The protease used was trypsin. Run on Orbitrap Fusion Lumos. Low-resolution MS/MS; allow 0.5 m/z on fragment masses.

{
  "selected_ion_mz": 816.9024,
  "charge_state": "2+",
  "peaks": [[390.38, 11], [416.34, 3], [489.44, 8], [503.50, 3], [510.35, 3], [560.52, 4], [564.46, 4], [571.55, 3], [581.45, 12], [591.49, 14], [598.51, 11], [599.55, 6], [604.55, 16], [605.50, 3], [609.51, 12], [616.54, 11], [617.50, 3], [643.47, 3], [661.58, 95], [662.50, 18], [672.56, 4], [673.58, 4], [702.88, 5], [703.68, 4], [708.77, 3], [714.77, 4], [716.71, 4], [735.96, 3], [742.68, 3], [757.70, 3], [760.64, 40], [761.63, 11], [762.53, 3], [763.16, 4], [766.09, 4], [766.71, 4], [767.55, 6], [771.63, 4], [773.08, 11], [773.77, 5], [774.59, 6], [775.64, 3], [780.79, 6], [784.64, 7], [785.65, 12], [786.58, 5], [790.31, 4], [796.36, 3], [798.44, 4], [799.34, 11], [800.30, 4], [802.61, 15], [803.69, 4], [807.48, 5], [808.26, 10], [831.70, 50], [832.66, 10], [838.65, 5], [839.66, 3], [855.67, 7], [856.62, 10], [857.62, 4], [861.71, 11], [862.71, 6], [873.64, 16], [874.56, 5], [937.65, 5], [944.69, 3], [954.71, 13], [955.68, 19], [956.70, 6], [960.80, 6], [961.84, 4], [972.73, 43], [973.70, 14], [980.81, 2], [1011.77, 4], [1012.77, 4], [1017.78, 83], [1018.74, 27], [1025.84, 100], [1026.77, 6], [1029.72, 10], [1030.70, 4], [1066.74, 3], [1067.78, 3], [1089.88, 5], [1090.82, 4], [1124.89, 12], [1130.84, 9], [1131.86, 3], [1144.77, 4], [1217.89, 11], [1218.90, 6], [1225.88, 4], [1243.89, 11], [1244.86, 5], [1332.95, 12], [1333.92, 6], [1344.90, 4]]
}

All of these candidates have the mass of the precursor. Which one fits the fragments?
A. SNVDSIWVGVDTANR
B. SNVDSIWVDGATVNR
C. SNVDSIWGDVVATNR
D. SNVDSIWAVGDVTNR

D.

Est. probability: 0.99
Labelled peaks:
661.58 → y6
1017.78 → y9
831.70 → y8
972.73 → b9
760.64 → y7
1018.74 → y9 iso1
955.68 → b9-NH3
662.50 → y6 iso1
873.64 → b8
604.55 → y5
802.61 → b7
973.70 → b9 iso1
954.71 → b9-H2O
785.65 → b7-NH3
1332.95 → y12
609.51 → y11 2+
616.54 → b6
1217.89 → y11
761.63 → y7 iso1
390.38 → y3
598.51 → b6-H2O
1243.89 → b12
832.66 → y8 iso1
1029.72 → b10
856.62 → b8-NH3
808.26 → p-H2O 2+
1130.84 → y10
489.44 → y4
855.67 → b8-H2O
784.64 → b7-H2O
1333.92 → y12 iso1
1218.90 → y11 iso1
956.70 → b9-NH3 iso1
774.59 → a7
786.58 → b7-NH3 iso1
1244.86 → b12 iso1
874.56 → b8 iso1
803.69 → b7 iso1
1011.77 → b10-H2O
1344.90 → b13
1144.77 → b11
857.62 → b8-NH3 iso1
1225.88 → b12-H2O
1030.70 → b10 iso1
944.69 → a9
503.50 → b5
416.34 → b4
1131.86 → y10 iso1
617.50 → b6 iso1
742.68 → y7-H2O
605.50 → y5 iso1